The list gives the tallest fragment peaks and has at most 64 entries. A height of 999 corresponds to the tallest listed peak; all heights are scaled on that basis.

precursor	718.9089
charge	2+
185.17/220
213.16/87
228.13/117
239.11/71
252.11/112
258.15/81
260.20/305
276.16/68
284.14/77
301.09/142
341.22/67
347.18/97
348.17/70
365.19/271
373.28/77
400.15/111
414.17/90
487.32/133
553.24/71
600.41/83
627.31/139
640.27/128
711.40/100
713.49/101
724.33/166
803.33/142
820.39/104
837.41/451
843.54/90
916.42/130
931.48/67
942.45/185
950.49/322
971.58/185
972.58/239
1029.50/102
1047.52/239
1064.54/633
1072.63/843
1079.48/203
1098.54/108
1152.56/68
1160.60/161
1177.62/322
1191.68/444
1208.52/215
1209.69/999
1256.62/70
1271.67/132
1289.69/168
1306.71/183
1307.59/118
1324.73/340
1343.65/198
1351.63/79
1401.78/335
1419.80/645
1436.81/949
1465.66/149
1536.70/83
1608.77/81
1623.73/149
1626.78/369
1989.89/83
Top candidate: INHTEELLNILK (confidence 0.99)
Formula: C64H109N17O20; Explained intensity: 56%; Bond coverage: 8 of 11; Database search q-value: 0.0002; Residues the ladder does not order: I1-N2, L11-K12
Explained peaks:
| m/z | ion |
|---|---|
| 1209.69 | y(10) |
| 1436.81 | prec |
| 1072.63 | y(9) |
| 1064.54 | b(9) |
| 837.41 | b(7) |
| 1191.68 | y(10)-H2O |
| 950.49 | b(8) |
| 1177.62 | b(10) |
| 260.20 | y(2) |
| 365.19 | b(3) |
| 1047.52 | b(9)-NH3 |
| 971.58 | y(8) |
| 1306.71 | y(11)-NH3 |
| 724.33 | b(6) |
| 1160.60 | b(10)-NH3 |
| 487.32 | y(4) |
| 228.13 | b(2) |
| 252.11 | internal-NH |
| 820.39 | b(7)-NH3 |
| 713.49 | y(6) |
| 347.18 | b(3)-H2O |
| 600.41 | y(5) |
| 373.28 | y(3) |
| 239.11 | internal-HT |
| 348.17 | b(3)-NH3 |
| 341.22 | internal-LLN |

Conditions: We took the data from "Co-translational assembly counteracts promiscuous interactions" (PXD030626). Origin (species): Saccharomyces cerevisiae. Conditions of this sample: material: affinity pull-down eluate. Enzymatic digestion was performed using trypsin. Instrument of acquisition: Orbitrap Fusion Lumos. These are deconvoluted peaks, so an ion of higher charge, the precursor included, can appear at its 1+ m/z.